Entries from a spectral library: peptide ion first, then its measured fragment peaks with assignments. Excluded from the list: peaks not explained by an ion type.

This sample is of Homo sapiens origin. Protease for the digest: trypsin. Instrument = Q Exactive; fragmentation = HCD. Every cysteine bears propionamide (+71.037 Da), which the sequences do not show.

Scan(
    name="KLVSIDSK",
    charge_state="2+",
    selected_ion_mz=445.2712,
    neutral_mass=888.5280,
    msms=[(72.081, 17, "immonium V"), (84.081, 100, "immonium K-NH3"), (86.097, 54, "immonium L/I"), (101.108, 11, "a1"), (129.102, 94, "y1-H2O"), (130.086, 11, "y1-NH3"), (147.113, 22, "y1"), (216.134, 6, "y2-H2O"), (234.145, 39, "y2"), (349.171, 10, "y3"), (549.289, 15, "y5"), (648.354, 23, "y6"), (761.438, 10, "y7")]
)
Probability correct: 0.99